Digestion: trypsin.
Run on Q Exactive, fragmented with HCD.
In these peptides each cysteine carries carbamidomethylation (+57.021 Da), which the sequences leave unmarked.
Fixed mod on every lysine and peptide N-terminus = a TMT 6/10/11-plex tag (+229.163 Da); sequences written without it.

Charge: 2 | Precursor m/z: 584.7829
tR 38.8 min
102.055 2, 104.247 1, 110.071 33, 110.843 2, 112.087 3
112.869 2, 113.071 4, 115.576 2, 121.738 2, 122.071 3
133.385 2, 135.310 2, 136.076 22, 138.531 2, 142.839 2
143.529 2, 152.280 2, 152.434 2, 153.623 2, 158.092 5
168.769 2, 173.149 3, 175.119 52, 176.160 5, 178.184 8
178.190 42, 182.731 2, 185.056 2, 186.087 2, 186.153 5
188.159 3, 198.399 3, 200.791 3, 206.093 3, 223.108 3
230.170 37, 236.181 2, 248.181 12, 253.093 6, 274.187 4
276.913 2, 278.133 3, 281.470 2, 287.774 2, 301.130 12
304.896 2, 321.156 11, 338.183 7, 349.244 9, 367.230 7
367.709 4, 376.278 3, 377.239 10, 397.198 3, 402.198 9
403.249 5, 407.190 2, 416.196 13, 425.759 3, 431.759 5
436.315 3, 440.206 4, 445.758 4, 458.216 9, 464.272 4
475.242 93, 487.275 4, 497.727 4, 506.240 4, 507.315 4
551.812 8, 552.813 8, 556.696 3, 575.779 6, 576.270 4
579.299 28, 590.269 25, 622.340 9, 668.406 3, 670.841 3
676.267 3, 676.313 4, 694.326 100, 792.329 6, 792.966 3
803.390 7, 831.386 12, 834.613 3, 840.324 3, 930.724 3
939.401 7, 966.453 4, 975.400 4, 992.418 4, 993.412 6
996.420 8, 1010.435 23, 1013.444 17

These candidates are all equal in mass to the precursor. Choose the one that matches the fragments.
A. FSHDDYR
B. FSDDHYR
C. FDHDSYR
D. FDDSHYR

Answer: B, FSDDHYR. b and y ions matched in the spectrum: 8 for A, 12 for B, 7 for C and 9 for D.

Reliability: secure, 99%
Assigned peaks: y1 at 175.119 | y2 at 338.183 | y3 at 475.242 | y4 at 590.269 | y6 at 792.329 | b1 at 377.239 | b2 at 464.272 | b3 at 579.299 | b4 at 694.326 | b5 at 831.386 | b5++ at 416.196 | b6++ at 497.727 | y1-NH3 at 158.092 | y2-NH3 at 321.156 | y3-NH3 at 458.216 | b4-H2O at 676.313 | b5-H2O++ at 407.190 | a1 at 349.244 | a5 at 803.390 | precursor-H2O++ at 575.779 | precursor-NH3++ at 576.270 | internal DH at 253.093 | internal HY at 301.130 | imm. H at 110.071 | imm. R-NH3 at 112.087 | imm. Y at 136.076 | tag ion at 230.170